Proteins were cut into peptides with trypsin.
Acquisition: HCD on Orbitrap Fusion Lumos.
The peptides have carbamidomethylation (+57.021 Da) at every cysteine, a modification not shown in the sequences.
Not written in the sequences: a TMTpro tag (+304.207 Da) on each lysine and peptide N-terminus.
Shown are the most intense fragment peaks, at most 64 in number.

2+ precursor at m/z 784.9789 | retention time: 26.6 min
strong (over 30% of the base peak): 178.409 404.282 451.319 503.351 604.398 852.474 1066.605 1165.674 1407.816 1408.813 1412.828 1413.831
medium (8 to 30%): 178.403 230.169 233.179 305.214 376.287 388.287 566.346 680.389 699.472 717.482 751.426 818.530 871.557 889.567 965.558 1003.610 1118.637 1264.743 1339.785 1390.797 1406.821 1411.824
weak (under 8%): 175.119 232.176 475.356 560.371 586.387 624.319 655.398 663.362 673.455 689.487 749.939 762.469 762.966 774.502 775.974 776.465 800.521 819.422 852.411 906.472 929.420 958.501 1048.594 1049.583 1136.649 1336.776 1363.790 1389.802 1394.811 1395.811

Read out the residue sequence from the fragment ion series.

The 2+ precursor ion, m/z 784.9789, has neutral mass 1567.943 Da.

Reading from the C-terminal end, the y series starts at water plus a proton (19.018):
y1 451.319: +432.301 = K(+304.21)
y2 566.346: +115.027 = D
y3 680.389: +114.043 = N
y4 751.426: +71.037 = A
y5 852.474: +101.048 = T
y6 965.558: +113.084 = L/I
y7 1066.605: +101.047 = T
y8 1165.674: +99.069 = V
MH+ minus the last y ion: 403.28 = V with the terminal +304.21

Take a proton (1.007) as the start and read the b series from the N-terminus:
b1 404.282: +403.275 = V with the terminal +304.21
b2 503.351: +99.069 = V
b3 604.398: +101.047 = T
b4 717.482: +113.084 = L/I
b5 818.530: +101.048 = T
b6 889.567: +71.037 = A
b7 1003.610: +114.043 = N
b8 1118.637: +115.027 = D
Going from the last b ion to the whole peptide (MH+ minus water): 432.30 = K(+304.21)

The peptide that matches is VVTLTANDK, with a calculated mass of 1567.943 Da. The ladders do not distinguish L from I.

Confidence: firm
Fragment annotation:
305.214: tag ion
376.287: a1
404.282: b1
451.319: y1
475.356: a2
503.351: b2
566.346: y2
586.387: b3-H2O
604.398: b3
663.362: y3-NH3
680.389: y3
689.487: a4
699.472: b4-H2O
717.482: b4
751.426: y4
775.974: precursor-H2O²⁺
776.465: precursor-NH3²⁺
800.521: b5-H2O
818.530: b5
852.474: y5
871.557: b6-H2O
889.567: b6
965.558: y6
1003.610: b7
1048.594: y7-H2O
1049.583: y7-NH3
1066.605: y7
1118.637: b8
1165.674: y8